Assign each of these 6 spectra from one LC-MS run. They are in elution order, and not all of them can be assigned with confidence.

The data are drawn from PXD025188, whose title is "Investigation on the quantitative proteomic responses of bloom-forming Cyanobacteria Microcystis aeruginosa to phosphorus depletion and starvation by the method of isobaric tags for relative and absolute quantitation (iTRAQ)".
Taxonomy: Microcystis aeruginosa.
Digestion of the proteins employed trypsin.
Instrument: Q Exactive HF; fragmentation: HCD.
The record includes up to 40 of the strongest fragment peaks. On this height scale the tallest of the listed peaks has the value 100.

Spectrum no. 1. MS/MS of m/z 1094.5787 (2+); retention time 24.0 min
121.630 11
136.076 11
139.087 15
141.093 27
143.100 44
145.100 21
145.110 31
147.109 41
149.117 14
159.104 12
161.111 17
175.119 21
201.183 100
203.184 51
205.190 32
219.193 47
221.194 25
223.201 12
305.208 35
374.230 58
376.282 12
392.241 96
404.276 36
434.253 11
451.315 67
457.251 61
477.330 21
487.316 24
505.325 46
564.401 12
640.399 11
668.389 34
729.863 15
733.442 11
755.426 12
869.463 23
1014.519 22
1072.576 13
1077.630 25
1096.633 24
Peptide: (itraq8)-SLYSNYTGC(cam)GNTLK(itraq8) isolated at M+2
Confidence: firm, 98%
Peaks accounted for: 136.076 = immonium Y; 392.241 = b1; 451.315 = y1; 477.330 = a2; 487.316 = b2-H2O; 505.325 = b2; 564.401 = y2; 640.399 = a3; 668.389 = b3; 755.426 = b4; 869.463 = b5; 1014.519 = b6-H2O

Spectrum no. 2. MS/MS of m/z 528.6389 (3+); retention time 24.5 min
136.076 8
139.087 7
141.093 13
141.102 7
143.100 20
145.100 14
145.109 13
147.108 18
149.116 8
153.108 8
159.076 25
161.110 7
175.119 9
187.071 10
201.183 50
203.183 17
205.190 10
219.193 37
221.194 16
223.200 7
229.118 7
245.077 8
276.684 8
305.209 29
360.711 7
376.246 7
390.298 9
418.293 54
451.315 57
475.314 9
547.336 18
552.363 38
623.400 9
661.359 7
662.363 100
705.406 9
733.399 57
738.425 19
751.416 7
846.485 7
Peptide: (itraq8)-IEDALN(deam)ATK(itraq8)
Confidence: tentative, 50%
Other contenders: (itraq8)-LEDAIN(deam)ATK(itraq8) - tentative, 50%
Peaks accounted for for the leading candidate: 159.076 = internal DA-CO; 187.071 = internal DA; 229.118 = internal LN(deam); 245.077 = internal ED; 276.684 = y2^2+; 305.209 = intact tag; 360.711 = y4-H2O^2+; 390.298 = a1; 418.293 = b1; 451.315 = y1; 547.336 = b2; 552.363 = y2; 623.400 = y3; 662.363 = b3; 705.406 = a4; 733.399 = b4; 738.425 = y4; 846.485 = b5

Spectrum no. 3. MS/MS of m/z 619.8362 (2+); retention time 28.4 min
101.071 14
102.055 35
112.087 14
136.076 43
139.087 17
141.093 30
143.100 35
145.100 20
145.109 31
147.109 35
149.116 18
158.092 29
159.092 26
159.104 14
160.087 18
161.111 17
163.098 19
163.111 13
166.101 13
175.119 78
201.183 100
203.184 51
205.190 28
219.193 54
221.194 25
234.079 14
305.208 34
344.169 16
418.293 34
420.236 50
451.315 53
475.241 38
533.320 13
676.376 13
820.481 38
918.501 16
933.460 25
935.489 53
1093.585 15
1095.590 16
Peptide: (itraq8)-LMVDNWR isolated at M+1
Confidence: good, 85%
Peaks accounted for: 112.087 = immonium R-NH3; 158.092 = y1-NH3; 159.092 = immonium W; 175.119 = y1; 344.169 = y2-NH3; 418.293 = b1; 475.241 = y3

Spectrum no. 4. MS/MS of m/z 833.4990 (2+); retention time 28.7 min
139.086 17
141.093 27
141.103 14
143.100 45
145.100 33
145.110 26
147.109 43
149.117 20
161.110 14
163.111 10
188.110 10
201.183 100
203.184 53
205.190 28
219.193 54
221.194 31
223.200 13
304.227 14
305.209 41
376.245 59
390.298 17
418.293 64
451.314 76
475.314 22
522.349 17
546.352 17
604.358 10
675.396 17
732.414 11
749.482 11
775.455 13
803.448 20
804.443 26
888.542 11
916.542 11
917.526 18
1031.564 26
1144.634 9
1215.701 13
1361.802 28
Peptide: (itraq8)-AVEQALAAGVK(itraq8) isolated at M+1
Confidence: speculative, 35%
Other contenders: (itraq8)-AVEQ(deam)ALAAGVK(itraq8) - speculative, 15%
Peaks accounted for for the leading candidate: 305.209 = intact tag; 376.245 = b1; 451.314 = y1; 475.314 = b2; 604.358 = b3; 732.414 = b4; 749.482 = y5; 775.455 = a5; 803.448 = b5; 888.542 = a6; 916.542 = b6

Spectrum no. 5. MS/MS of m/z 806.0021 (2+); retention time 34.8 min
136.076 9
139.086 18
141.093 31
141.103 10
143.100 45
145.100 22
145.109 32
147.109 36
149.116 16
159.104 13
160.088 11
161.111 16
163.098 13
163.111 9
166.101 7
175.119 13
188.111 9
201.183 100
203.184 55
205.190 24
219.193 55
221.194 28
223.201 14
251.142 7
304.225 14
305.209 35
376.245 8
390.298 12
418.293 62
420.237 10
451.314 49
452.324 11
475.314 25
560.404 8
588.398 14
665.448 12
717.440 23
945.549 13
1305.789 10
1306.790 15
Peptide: (itraq8)-LGLEIDTLK(itraq8) isolated at M+1
Confidence: firm, 99%
Peaks accounted for: 305.209 = intact tag; 390.298 = a1; 418.293 = b1; 451.314 = y1; 475.314 = b2; 560.404 = a3; 588.398 = b3; 665.448 = y3; 717.440 = b4; 945.549 = b6

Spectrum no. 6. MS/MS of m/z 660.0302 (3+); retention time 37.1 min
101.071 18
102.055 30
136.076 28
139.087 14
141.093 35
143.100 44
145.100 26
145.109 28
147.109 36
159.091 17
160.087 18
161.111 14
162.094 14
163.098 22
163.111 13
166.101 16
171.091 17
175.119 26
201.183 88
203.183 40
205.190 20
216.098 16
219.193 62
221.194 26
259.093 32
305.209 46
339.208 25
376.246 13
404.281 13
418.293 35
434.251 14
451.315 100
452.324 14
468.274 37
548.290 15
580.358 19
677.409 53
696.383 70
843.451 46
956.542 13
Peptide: (itraq8)-YIDFLESQPEK(itraq8) isolated at M+1
Confidence: firm, 98%
Peaks accounted for: 101.071 = immonium Q; 102.055 = immonium E; 136.076 = immonium Y; 305.209 = intact tag; 339.208 = y3^2+; 451.315 = y1; 468.274 = b1; 580.358 = y2; 677.409 = y3; 696.383 = b3; 843.451 = b4; 956.542 = b5